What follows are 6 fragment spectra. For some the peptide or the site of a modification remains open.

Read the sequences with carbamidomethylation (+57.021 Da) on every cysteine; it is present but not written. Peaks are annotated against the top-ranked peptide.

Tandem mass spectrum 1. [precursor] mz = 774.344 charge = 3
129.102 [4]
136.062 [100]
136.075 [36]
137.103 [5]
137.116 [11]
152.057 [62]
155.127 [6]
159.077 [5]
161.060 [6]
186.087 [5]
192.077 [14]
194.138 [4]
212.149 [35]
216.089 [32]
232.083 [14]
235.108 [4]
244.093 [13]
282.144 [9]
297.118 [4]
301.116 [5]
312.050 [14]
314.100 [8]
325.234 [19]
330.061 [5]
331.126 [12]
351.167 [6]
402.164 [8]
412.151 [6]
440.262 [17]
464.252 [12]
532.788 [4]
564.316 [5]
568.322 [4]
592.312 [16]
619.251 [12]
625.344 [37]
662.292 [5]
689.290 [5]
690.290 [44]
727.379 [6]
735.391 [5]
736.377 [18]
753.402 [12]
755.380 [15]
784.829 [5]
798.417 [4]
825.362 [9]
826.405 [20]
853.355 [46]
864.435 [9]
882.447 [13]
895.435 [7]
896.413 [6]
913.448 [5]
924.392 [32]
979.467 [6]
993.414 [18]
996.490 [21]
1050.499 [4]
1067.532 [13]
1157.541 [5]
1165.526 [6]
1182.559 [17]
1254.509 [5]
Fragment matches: y1 +K(+8) at 155.127, y2 +G at 212.149, y3 +L at 325.234, y4 +D at 440.262, y5 +Q at 568.322, y6 +G at 625.344, y7 +Q at 753.402, y8 +E at 882.447, y9 +N at 996.490, y10 +A at 1067.532, y11 +D at 1182.559, b2 +R(+10)D at 282.144, b5 +S(ph)LG at 619.251, b6 +A at 690.290, b7 +Y at 853.355, b8 +A at 924.392, b11 +SQD at 1254.509, b14²⁺ +ANE at 784.829, y1-H2O at 137.116, y2-H2O at 194.138, y7-H2O at 735.391, y7-NH3 at 736.377, y8-H2O at 864.435, y9-NH3 at 979.467, y10-NH3 at 1050.499, y11-NH3 at 1165.526, b3-H3PO4 at 351.167, b4-H3PO4 at 464.252, b6-H3PO4 at 592.312, b7-H3PO4 at 755.380, b9-H3PO4 at 913.448, b9-H2O at 993.414, a6 at 662.292, a7 at 825.362, internal AS at 159.077, internal AN at 186.087, internal AY at 235.108, internal QD at 244.093, internal DAN at 301.116, internal SQD at 331.126, internal ASQD at 402.164, imm. Y at 136.075
Possible identities:
- R(+10)DS(ph)LGAYASQDANEQGQDLGK(+8) [high]

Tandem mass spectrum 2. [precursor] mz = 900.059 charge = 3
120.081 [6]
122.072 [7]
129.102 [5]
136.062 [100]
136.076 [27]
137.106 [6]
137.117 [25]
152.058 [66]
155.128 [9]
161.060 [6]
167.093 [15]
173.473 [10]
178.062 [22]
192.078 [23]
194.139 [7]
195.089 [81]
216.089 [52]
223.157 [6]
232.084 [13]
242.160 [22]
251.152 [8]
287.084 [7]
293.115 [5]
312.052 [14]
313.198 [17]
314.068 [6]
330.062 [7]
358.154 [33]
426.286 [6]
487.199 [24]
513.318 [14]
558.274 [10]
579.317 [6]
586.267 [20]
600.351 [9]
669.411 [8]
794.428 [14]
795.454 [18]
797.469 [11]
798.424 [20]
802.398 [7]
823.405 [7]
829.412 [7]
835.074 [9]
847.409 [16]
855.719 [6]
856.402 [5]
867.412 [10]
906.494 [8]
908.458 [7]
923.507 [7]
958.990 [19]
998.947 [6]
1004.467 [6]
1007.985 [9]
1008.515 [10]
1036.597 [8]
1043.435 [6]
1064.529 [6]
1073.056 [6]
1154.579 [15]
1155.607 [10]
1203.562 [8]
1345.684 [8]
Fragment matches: y1 +K(+8) at 155.128, y2 +S at 242.160, y3 +A at 313.198, y4 +L at 426.286, y5 +S at 513.318, y7 +GV at 669.411, b2 +GH at 195.089, b3 +Y at 358.154, b4 +E at 487.199, b5 +V at 586.267, y1-H2O at 137.117, y9-H3PO4 at 795.454, y10-H3PO4 at 923.507, y10-NH3 at 1004.467, y11-H3PO4 at 1036.597, y20-H3PO4²⁺ at 1007.985, y23-H3PO4²⁺ at 1203.562, b10-H3PO4 at 1043.435, a2 at 167.093, a5 at 558.274, prec-H3PO4³⁺ at 867.412, imm. Y at 136.076
Possible identities:
- GHYEVTGS(ph)DDETGK(+8)LQGS(ph)GVSLASK(+8) [low]
- GHYEVT(ph)GSDDETGK(+8)LQGS(ph)GVSLASK(+8) [very low]
- GHYEVTGSDDET(ph)GK(+8)LQGS(ph)GVSLASK(+8) [very low]
The site of the modification is ambiguous.

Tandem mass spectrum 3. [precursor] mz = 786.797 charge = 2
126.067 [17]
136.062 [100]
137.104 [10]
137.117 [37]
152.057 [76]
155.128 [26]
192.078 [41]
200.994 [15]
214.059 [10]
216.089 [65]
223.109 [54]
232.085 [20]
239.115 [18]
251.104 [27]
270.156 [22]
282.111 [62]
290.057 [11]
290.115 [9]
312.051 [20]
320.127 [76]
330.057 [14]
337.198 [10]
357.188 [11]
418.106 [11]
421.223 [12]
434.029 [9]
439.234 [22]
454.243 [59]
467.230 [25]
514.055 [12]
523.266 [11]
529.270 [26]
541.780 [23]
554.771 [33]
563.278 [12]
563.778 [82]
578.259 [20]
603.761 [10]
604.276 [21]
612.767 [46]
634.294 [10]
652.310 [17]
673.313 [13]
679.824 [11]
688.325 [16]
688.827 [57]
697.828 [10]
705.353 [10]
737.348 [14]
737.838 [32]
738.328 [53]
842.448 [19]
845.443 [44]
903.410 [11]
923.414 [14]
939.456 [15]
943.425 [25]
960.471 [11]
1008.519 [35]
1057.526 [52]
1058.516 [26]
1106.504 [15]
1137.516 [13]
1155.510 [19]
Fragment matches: y1 +K(+8) at 155.128, y2 +D at 270.156, y3 +S at 357.188, y4 +P at 454.243, y8 at 943.425, y10 +PD at 1155.510, y10²⁺ at 578.259, b2 +SY at 251.104, b3 +S(ph) at 418.106, y1-H2O at 137.117, y5-H3PO4 at 523.266, y6-H3PO4 at 652.310, y8-H3PO4 at 845.443, y9-H3PO4 at 960.471, y10-H3PO4 at 1057.526, y10-H2O at 1137.516, y10-H3PO4²⁺ at 529.270, y11-H3PO4²⁺ at 612.767, b3-H3PO4 at 320.127, a2 at 223.109, y10-H3PO4 isotope at 1058.516
Possible identities:
- SYS(ph)PDGK(+8)ES(ph)PSDK(+8) [high]

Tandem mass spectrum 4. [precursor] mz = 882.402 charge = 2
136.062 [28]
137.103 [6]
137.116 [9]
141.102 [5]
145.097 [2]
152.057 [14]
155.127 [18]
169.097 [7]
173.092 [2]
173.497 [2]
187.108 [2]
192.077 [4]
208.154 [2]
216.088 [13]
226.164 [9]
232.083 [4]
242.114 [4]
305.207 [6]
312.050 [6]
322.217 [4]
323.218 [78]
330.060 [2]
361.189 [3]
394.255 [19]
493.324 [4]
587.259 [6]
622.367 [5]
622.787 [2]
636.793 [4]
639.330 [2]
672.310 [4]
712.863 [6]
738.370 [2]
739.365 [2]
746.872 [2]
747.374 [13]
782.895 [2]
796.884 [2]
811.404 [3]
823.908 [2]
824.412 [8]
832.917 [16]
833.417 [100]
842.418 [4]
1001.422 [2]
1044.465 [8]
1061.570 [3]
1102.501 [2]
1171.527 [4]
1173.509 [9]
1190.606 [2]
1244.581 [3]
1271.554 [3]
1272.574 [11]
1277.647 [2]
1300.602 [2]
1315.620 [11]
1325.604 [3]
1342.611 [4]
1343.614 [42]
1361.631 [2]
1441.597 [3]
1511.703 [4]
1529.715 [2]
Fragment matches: y1 +K(+8) at 155.127, y2 +A at 226.164, y3 +P at 323.218, y4 +A at 394.255, y5 +V at 493.324, y6 +E at 622.367, y10 at 1061.570, y11 +E at 1190.606, y12 +S at 1277.647, y12²⁺ at 639.330, y13²⁺ +F at 712.863, b2 +TA at 173.092, b13 at 1441.597, y1-H2O at 137.116, y2-H2O at 208.154, y3-H2O at 305.207, y14-H3PO4²⁺ at 747.374, y15-H3PO4²⁺ at 782.895, b3-H3PO4 at 242.114, b10-H3PO4 at 1044.465, b11-H3PO4 at 1173.509, b11-H3PO4²⁺ at 587.259, b12-H3PO4 at 1272.574, b12-H3PO4²⁺ at 636.793, b13-H3PO4 at 1343.614, b13-H3PO4²⁺ at 672.310, b15-H3PO4 at 1511.703, a2 at 145.097, prec-H3PO4²⁺ at 833.417, internal AP-CO at 141.102, internal AP at 169.097
Possible identities:
- TAS(ph)FSESR(+10)ADEVAPAK(+8) [high]

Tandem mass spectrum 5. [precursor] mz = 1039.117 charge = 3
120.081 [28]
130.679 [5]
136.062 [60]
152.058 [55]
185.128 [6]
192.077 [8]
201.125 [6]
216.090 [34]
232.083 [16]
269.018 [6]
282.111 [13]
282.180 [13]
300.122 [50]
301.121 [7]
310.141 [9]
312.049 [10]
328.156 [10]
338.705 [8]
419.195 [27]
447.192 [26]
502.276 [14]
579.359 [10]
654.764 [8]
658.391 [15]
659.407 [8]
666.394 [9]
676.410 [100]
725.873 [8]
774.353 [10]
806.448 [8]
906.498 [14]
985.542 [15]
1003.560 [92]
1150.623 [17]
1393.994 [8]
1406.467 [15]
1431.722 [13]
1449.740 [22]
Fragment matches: no assignments
Possible identities: unidentified

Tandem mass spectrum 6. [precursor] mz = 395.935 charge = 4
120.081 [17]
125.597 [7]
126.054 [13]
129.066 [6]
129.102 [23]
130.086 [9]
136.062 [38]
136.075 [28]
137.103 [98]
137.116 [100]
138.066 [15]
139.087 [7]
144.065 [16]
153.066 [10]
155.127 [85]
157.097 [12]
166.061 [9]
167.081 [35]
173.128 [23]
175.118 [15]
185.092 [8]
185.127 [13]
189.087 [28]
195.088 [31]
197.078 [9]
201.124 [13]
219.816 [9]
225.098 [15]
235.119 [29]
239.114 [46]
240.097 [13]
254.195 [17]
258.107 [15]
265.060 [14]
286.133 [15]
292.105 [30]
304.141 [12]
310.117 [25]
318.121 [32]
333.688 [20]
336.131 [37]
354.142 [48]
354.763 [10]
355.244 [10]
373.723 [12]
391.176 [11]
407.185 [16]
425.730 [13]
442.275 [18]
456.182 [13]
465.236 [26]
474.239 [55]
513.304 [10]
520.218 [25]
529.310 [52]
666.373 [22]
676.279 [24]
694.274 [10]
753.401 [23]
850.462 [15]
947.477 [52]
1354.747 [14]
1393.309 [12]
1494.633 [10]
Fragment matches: y1 +K(+8) at 155.127, y2 +V at 254.195, y3 +T at 355.244, y4 +S at 442.275, y5 +S at 529.310, y6 +H at 666.373, y6²⁺ at 333.688, y7 +S at 753.401, y8 +P at 850.462, y8²⁺ at 425.730, y1-H2O at 137.116, a2 at 201.124
Possible identities:
- IDTHPS(ph)PSHSSTVK(+8) [fairly high]
- IDT(ph)HPSPSHSSTVK(+8) [very low]
The site of the modification is ambiguous.

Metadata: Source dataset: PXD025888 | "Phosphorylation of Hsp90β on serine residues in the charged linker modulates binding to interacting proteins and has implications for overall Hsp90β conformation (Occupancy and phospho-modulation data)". Sample source (organism): Homo sapiens. Instrument | Orbitrap Fusion.